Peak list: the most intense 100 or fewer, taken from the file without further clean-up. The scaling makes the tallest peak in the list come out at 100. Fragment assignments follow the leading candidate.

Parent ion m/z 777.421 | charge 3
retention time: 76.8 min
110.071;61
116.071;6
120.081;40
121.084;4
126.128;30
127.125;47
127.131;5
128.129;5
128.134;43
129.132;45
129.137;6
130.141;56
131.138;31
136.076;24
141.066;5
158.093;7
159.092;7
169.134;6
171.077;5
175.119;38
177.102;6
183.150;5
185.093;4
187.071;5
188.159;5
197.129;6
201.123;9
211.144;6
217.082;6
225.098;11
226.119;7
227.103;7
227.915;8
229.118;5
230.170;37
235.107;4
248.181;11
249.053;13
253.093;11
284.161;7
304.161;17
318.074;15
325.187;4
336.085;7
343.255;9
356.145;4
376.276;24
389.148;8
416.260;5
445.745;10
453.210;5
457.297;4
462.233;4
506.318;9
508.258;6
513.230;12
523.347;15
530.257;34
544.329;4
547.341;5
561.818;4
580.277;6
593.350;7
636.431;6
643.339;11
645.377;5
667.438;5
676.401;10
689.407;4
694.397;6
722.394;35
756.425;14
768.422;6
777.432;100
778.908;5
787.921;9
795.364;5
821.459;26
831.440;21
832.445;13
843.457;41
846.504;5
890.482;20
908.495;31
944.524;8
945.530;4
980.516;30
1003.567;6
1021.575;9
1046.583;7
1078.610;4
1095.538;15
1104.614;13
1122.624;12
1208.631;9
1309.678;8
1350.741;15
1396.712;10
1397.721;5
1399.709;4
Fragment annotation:
mz,ion
110.07,immonium H
130.14,reporter
127.13,reporter
129.13,reporter
128.13,reporter
843.46,y7
175.12,y1
230.17,cleaved tag
722.39,b4
530.26,y4
908.50,b6
131.14,reporter
126.13,reporter
980.52,y8
821.46,b5
136.08,immonium Y
890.48,b6-H2O
304.16,y2
1350.74,b10
1095.54,y9
756.43,y6
1104.61,b8-H2O
513.23,y4-NH3
1122.62,b8
643.34,y5
225.10,int HS
253.09,int DH
1208.63,y10
506.32,b2
787.92,b12^2+
343.26,b1
1021.58,b7
201.12,int SL
1309.68,y11
593.35,b3
227.10,int PE
158.09,y1-NH3
211.14,int IP
694.40,a4
1003.57,b7-H2O
129.14,reporter
217.08,int SE
453.21,int IDHS
183.15,int IP-CO
229.12,int EV
127.13,reporter
128.13,reporter
356.15,int PEE
Candidate sequences:
1. [TMT6plex]-LYSEVSLTIDHSLIPEER - very high, 99%
Mods: a TMT 6/10/11-plex tag on the N-terminus
Cleavages seen: 16 of 17
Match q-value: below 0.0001
Protein: Cyclin-L1 (CCNL1, Q9UK58)
Location: 46-63
Taxon: Homo sapiens
Measured neutral mass: 2329.241 Da

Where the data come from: Sample source (organism): Homo sapiens. The sample: strain: HEK293; material: cell lysate; treatment: anti-myc co-immunoprecipitation (PMP22 bait); extract: anti-myc immunoprecipitate; method: TMT 6-plex, MudPIT LC-MS/MS. Digestion enzyme: trypsin. The fragmentation method was HCD.